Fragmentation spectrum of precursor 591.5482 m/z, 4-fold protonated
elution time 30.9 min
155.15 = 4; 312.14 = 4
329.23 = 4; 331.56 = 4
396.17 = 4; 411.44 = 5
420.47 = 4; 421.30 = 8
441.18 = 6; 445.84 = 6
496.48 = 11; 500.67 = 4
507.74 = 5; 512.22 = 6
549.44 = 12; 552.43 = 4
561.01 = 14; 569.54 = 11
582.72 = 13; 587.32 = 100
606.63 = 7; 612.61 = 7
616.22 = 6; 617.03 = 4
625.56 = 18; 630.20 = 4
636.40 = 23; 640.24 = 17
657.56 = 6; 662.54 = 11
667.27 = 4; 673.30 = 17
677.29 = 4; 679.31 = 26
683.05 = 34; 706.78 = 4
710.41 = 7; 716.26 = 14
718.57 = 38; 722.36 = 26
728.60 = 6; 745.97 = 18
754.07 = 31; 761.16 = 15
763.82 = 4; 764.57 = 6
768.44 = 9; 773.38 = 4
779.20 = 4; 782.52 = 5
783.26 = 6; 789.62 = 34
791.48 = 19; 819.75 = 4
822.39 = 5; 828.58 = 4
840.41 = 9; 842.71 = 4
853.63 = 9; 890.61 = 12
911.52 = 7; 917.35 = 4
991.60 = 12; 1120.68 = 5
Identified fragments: [(421.30, "y3"), (549.44, "y4"), (662.54, "y5"), (791.48, "y6"), (890.61, "y7"), (445.84, "y7^2+"), (991.60, "y8"), (496.48, "y8^2+"), (1120.68, "y9"), (561.01, "y9^2+"), (625.56, "y10^2+"), (683.05, "y11^2+"), (718.57, "y12^2+"), (754.07, "y13^2+"), (789.62, "y14^2+"), (853.63, "y15^2+"), (569.54, "y15^3+"), (636.40, "y17^3+"), (679.31, "y18^3+"), (722.36, "y19^3+"), (329.23, "b3"), (312.14, "b3-17"), (441.18, "b4-17"), (512.22, "b5-17"), (640.24, "b6-18"), (768.44, "b7-18"), (840.41, "b8-17"), (911.52, "b9-17"), (587.32, "p-18^4+")]
Top hit: QAEEAEKAAADEETVELKVFR (firm)
Formula: C101H163N27O38; Calculated mass: 2362.1652 Da; Mass error: -0.7 ppm; Intensity explained: 70%; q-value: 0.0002; Observed mass: 2362.164 Da; Order taken from the database: Q1-A2, A5-E6, V19-R21

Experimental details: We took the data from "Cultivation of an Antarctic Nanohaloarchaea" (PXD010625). Recorded for this sample: run type: fraction series; organism: Candidatus Nanohaloarchaeum antarcticus with Halorubrum lacusprofundi (enrichment co-culture); material: cells (whole cell protein extract); extract: SDS-PAGE gel slice, in-gel trypsin digest; fraction: gel slice below 52 kDa. Peptides were produced with trypsin as the protease. Note that the instrument was Orbitrap Fusion Lumos. MS2 resolution: low (0.5 m/z tolerance).